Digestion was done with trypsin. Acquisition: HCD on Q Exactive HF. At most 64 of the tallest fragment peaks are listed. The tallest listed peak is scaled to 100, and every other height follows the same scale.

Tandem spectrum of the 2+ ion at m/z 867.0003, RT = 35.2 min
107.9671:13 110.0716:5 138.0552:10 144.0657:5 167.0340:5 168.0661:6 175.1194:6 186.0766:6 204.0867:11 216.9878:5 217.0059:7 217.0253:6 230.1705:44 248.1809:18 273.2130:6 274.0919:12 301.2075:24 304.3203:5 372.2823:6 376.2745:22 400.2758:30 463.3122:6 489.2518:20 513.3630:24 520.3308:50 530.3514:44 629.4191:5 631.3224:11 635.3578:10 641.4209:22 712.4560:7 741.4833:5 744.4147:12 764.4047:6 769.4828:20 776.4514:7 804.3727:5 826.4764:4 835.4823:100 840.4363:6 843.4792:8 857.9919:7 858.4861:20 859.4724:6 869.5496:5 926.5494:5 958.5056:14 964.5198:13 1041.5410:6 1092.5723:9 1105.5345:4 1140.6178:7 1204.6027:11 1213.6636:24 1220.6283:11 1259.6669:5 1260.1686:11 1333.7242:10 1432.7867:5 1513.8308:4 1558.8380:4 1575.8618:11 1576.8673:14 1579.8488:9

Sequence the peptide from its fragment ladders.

A precursor at m/z 867.0003 with charge 2+ means a neutral mass of 1731.986 Da.

Reading from the C-terminal end, the y series starts at water plus a proton (19.018):
y1 376.2745: +357.2567 = K(+229.16)
y2 463.3122: +87.0377 = S
y3 520.3308: +57.0186 = G
y4 635.3578: +115.0270 = D
y5 764.4047: +129.0469 = E
y7 964.5198: +200.1151 = possibly L/I + S, or T + V
y8 1092.5723: +128.0525 = Q
y9 1220.6283: +128.0560 = Q
y10 1333.7242: +113.0959 = L/I
y11 1432.7867: +99.0625 = V
Gap from the last y ion to MH+: 300.21 = A with the terminal +229.16

b series, N-terminal residue first, counted from a proton (1.007):
b1 301.2075: +300.2002 = A with the terminal +229.16
b2 400.2758: +99.0683 = V
b3 513.3630: +113.0872 = L/I
b4 641.4209: +128.0579 = Q
b5 769.4828: +128.0619 = Q
b? 1213.6636: +444.1808 = a gap (residues unknown)
From the final b ion to the whole peptide (MH+ minus water): 501.32 = a gap (residues unknown)

Putting the steps together: [TMT6plex]-AVLQQ<200.1151>EDGSK[TMT6plex]. This is not a full sequence. Any L could be I.

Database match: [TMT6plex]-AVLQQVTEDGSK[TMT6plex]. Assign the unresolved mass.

- VT: calculated 200.116, observed 200.1151
Total: 1731.977 Da calculated, 1731.986 Da from the precursor.

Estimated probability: 0.99
Fragment annotation: 230.1705 (tag ion), 273.2130 (a1), 301.2075 (b1), 372.2823 (a2), 376.2745 (y1), 400.2758 (b2), 463.3122 (y2), 513.3630 (b3), 520.3308 (y3), 635.3578 (y4), 641.4209 (b4), 741.4833 (a5), 764.4047 (y5), 769.4828 (b5), 857.9919 (p-H2O++), 858.4861 (p-NH3++), 964.5198 (y7), 1092.5723 (y8), 1213.6636 (b9), 1220.6283 (y9), 1333.7242 (y10), 1432.7867 (y11)